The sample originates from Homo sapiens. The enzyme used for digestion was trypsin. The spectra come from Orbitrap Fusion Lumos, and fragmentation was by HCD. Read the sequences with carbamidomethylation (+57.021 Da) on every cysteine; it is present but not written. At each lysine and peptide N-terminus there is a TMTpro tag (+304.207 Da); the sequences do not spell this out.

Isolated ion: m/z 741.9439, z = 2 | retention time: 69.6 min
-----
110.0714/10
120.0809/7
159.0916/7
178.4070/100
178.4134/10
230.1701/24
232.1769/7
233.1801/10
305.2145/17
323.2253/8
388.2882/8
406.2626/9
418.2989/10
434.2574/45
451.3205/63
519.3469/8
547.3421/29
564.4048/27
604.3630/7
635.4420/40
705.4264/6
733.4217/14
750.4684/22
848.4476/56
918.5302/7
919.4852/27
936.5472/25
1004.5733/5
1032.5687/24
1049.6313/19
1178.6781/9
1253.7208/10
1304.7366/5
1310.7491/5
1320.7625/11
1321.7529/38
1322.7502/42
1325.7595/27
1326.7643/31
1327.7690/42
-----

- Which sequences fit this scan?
  #1 EIWDALK | 0.99

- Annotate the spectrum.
  159.0916 W immonium, 305.2145 tag ion, 406.2626 a1, 434.2574 b1, 451.3205 y1, 519.3469 a2, 547.3421 b2, 564.4048 y2, 635.4420 y3, 705.4264 a3, 733.4217 b3, 750.4684 y4, 848.4476 b4, 918.5302 y5-H2O, 919.4852 b5, 936.5472 y5, 1004.5733 a6, 1032.5687 b6, 1049.6313 y6